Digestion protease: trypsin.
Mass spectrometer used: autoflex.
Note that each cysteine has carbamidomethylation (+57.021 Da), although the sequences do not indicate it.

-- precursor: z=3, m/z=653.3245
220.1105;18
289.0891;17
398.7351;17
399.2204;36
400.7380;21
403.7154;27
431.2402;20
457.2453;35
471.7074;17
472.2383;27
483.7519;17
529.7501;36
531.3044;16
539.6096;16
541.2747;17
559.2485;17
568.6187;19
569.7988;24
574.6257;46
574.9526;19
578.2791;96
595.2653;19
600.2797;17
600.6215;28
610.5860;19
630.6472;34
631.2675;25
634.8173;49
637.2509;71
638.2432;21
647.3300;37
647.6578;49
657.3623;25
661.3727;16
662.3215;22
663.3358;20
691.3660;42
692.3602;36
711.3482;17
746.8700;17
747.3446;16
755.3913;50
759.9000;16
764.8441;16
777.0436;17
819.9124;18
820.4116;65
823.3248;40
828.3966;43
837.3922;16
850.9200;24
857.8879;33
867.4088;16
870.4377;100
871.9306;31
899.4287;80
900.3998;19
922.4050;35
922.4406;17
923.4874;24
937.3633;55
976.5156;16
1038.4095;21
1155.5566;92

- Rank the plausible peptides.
  AFTEQILPHFSTEGPQR
ID confidence: 99%

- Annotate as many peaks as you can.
  y4 (457.2453) | int. TEQI (472.2383) | y9++ (529.7501) | b5-H2O (559.2485) | y10++ (578.2791) | y11++ (634.8173) | precursor-H2O+++ (647.3300) | precursor-NH3+++ (647.6578) | y12++ (691.3660) | y13-NH3++ (746.8700) | y13++ (755.3913) | y14++ (819.9124) | b15++ (828.3966) | y15++ (870.4377) | y10 (1155.5566)